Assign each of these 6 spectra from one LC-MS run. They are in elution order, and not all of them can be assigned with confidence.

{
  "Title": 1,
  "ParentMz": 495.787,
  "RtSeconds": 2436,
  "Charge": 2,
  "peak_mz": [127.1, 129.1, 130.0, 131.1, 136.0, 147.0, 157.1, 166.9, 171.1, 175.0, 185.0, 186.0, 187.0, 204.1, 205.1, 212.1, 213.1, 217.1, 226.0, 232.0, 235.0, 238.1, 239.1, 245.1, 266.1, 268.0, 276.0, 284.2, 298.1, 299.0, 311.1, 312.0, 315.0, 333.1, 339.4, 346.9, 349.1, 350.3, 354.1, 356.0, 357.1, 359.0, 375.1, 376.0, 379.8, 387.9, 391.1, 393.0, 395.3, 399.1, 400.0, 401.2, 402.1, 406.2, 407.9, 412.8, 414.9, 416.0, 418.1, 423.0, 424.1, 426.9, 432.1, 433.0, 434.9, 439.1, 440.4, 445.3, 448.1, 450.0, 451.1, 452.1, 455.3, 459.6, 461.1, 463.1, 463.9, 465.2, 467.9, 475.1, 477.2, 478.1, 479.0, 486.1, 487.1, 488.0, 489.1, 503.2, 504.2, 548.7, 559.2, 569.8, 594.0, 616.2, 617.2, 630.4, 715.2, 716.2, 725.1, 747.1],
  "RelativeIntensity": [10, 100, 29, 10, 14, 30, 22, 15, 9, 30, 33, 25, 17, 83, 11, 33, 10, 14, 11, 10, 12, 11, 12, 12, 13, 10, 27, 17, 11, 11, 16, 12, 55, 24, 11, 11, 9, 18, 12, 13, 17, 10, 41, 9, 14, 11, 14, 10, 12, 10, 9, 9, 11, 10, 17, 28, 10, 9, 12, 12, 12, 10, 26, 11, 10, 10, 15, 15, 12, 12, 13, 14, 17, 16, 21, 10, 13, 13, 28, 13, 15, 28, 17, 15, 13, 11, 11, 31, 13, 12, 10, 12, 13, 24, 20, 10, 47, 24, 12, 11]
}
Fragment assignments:
147.0,y1
204.1,y2
333.1,y3
432.1,y4
503.2,y5
715.2,y7
276.0,b2
375.1,b3
559.2,b5
129.1,y1-H2O
376.0,b3 13C
504.2,y5 13C
716.2,y7 13C
Top hit: M[Oxidation]KVLAVEGK (prob. 99%)

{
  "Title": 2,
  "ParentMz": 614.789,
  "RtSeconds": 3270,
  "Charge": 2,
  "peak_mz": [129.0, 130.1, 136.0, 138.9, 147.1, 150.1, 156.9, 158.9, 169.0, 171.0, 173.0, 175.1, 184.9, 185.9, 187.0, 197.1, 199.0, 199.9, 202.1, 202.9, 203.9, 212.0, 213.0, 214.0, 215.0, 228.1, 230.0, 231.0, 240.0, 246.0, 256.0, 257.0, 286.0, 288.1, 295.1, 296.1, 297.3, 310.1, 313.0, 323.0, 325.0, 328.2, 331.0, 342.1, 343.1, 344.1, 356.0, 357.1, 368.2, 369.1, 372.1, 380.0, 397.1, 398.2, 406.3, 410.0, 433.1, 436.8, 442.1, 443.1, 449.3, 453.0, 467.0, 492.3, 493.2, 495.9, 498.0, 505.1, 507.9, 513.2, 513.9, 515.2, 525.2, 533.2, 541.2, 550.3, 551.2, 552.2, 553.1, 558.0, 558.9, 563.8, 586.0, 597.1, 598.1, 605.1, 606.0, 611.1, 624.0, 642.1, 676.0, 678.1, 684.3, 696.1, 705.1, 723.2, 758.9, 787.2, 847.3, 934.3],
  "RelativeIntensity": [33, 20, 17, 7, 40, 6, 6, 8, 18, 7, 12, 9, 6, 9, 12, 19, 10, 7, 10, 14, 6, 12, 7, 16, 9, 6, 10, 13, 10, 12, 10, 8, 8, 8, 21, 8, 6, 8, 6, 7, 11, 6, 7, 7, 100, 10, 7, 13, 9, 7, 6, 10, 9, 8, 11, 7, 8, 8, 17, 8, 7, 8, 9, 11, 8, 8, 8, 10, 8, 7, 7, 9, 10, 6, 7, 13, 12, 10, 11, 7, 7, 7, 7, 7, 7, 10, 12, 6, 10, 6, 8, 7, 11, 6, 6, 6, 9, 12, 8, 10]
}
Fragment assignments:
147.1,y1
246.0,y2
343.1,y3
442.1,y4
605.1,y5
847.3,y7
934.3,y8
295.1,b2
495.9,b4
624.0,b5
787.2,b6
129.0,y1-H2O
228.1,y2-H2O
325.0,y3-H2O
136.0,Y immonium
Top hit: M[Oxidation]M[Oxidation]SNQYVPVK (prob. 99%)

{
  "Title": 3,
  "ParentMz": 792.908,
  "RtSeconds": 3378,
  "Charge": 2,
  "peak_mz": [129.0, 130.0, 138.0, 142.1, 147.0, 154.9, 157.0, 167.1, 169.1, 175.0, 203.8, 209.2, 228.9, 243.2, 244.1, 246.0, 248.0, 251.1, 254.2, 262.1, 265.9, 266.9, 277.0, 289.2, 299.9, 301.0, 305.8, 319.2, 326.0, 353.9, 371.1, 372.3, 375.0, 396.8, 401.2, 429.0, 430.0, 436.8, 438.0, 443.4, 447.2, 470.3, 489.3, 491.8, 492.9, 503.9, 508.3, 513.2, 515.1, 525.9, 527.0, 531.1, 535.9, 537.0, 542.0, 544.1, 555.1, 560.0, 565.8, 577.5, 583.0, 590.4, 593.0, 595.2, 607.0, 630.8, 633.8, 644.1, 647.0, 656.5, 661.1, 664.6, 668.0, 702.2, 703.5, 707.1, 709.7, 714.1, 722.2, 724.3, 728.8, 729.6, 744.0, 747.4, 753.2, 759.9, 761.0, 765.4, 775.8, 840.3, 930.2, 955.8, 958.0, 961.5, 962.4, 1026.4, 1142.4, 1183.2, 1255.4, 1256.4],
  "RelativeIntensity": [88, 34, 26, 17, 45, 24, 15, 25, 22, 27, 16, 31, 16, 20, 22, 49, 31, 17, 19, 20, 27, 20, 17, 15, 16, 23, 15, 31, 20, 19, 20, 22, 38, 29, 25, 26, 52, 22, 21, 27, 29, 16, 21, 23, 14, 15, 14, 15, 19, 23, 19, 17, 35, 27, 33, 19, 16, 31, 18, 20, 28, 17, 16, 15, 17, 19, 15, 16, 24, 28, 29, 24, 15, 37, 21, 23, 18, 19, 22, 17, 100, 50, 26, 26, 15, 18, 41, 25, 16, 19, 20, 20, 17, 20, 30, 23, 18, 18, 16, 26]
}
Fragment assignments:
147.0,y1
262.1,y2
319.2,y3
447.2,y4
560.0,y5
930.2,y9
265.9,b2
129.0,y1-H2O
244.1,y2-H2O
248.0,b2-H2O
508.3,b4-H2O
430.0,y8^2 or y4-NH3
Top hit: HKLM[Oxidation]EADIAIQGDK (prob. 99%)

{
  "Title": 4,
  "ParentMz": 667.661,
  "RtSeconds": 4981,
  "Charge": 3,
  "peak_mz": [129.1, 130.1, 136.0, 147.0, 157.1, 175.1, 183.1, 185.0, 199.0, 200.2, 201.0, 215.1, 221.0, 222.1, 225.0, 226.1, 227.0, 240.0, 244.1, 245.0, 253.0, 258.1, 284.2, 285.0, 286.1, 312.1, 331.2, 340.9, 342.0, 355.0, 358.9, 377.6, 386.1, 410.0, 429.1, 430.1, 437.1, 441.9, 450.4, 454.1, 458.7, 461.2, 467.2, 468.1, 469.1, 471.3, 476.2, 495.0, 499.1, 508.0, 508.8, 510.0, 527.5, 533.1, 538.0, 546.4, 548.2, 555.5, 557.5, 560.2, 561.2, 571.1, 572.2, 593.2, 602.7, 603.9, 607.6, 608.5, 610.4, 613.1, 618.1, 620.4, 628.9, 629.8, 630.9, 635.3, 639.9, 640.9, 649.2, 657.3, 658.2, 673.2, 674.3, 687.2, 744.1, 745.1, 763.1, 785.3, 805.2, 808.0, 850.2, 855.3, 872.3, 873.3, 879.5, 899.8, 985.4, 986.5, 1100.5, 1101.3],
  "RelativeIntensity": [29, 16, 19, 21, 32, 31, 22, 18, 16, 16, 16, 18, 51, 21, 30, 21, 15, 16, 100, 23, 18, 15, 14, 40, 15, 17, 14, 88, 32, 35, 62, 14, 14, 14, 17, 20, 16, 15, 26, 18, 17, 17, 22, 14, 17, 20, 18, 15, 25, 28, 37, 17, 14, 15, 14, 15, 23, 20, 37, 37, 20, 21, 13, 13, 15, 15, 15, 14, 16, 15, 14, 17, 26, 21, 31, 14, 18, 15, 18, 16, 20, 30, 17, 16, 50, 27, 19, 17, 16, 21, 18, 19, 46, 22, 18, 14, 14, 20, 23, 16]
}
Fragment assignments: nothing assigned
Top hit: unidentified

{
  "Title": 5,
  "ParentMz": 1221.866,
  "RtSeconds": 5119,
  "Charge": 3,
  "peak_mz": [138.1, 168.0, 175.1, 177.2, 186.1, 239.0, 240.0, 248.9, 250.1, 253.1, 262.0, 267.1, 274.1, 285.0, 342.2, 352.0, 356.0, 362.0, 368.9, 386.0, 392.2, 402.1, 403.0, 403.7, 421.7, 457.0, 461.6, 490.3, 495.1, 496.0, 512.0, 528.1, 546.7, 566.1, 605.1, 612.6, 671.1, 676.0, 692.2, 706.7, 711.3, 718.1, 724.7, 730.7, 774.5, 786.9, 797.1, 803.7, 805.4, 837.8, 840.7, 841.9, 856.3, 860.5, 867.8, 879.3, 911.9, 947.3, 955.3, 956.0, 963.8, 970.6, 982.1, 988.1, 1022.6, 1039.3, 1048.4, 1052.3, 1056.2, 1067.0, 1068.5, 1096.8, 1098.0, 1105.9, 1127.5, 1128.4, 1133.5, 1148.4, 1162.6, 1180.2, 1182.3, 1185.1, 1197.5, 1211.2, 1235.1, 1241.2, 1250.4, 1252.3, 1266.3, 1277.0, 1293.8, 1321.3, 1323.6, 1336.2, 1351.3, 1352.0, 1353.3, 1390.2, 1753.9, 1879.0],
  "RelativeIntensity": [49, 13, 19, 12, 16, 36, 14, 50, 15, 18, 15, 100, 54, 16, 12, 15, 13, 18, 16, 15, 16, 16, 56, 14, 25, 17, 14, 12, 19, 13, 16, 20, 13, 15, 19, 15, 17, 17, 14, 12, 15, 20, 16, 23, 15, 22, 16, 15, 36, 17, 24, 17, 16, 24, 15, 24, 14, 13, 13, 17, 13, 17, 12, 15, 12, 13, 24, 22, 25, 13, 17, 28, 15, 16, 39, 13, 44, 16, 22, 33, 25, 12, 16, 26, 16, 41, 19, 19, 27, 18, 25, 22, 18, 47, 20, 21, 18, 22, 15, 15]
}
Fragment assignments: nothing assigned
Top hit: none found

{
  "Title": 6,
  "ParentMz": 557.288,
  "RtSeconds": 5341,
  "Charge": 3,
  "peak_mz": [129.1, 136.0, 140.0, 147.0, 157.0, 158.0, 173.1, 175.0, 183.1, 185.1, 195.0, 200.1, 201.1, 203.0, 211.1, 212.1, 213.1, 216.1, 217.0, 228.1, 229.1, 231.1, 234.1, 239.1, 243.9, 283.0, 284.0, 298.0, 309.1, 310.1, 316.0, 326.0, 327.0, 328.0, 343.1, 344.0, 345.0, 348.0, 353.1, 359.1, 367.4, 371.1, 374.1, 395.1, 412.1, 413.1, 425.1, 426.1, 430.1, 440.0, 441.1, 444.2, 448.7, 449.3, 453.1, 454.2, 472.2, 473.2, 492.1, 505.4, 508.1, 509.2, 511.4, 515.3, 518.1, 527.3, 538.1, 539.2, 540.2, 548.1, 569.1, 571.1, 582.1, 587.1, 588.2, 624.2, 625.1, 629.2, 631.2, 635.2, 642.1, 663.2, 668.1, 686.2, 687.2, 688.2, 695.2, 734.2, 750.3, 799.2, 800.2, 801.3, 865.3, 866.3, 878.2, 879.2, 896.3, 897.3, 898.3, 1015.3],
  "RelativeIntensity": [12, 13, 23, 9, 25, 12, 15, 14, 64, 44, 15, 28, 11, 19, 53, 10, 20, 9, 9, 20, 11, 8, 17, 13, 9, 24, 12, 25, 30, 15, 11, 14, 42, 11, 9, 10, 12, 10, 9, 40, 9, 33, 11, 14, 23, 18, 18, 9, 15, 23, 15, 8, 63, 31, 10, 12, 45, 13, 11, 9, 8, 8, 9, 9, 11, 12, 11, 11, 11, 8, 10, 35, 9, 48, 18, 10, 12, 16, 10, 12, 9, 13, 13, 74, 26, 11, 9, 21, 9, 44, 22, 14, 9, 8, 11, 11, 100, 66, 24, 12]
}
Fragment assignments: nothing assigned
Top hit: unidentified

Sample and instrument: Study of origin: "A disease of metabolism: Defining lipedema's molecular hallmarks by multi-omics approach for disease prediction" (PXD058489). Sampled organism(s): Homo sapiens. Conditions of this sample: run type: fraction series; material: subcutaneous adipose tissue; fraction: gel slice 1. The enzyme used for digestion was trypsin. The mass spectrometer used for acquisition was Orbitrap Fusion Lumos. Fragment masses are of low resolution, good to about 0.5 m/z.